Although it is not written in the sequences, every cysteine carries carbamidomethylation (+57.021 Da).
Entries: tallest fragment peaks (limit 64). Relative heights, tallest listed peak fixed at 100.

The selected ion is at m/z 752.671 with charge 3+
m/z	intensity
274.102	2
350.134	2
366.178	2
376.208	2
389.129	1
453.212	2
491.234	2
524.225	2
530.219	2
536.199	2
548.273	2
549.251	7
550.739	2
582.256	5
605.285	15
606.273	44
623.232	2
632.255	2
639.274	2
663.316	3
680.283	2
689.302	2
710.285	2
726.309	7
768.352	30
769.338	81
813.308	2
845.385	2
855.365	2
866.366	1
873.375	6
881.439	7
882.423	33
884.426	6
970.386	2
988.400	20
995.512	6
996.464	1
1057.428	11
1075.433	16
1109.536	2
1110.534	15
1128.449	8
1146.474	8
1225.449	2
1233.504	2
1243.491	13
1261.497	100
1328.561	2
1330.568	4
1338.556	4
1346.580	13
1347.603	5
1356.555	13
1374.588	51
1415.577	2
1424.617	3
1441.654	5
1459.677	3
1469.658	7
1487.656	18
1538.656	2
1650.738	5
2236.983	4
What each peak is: {"274.102": "SEG internal", "350.134": "SFD internal", "366.178": "b3", "389.129": "DSAD internal", "453.212": "b4", "549.251": "y5", "582.256": "b5", "606.273": "y6", "639.274": "b6", "726.309": "b7", "769.338": "y7", "845.385": "b16-H2O^2", "855.365": "b8-H2O", "873.375": "b8", "882.423": "y8", "970.386": "b9-H2O", "988.400": "b9", "995.512": "y9", "1057.428": "b10-H2O", "1075.433": "b10", "1110.534": "y10", "1128.449": "b11-H2O", "1146.474": "b11", "1233.504": "a12", "1243.491": "b12-H2O", "1261.497": "b12", "1346.580": "a13", "1356.555": "b13-H2O", "1374.588": "b13", "1459.677": "a14", "1469.658": "b14-H2O", "1487.656": "b14", "1650.738": "b15"}
Call: LDHSEGSFDSADLIYGGDTQ[Deamidated]K [fairly high]
Mods: deamidation on Q20 | Calculated monoisotopic mass: 2254.9866 Da | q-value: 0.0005 | From protein: RagB/SusD domain protein (Fjoh_0404, A5FMX2) | Residues: 189-209 | Organism: Flavobacterium johnsoniae | Precursor neutral mass: 2254.991 Da

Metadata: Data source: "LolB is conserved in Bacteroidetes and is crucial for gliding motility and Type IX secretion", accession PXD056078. Sampled organism(s): Flavobacterium johnsoniae. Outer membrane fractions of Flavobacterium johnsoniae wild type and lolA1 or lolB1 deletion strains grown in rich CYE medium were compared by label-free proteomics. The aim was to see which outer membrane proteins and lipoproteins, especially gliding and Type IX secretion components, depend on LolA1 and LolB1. Protein cleavage by trypsin. Instrument = timsTOF Pro.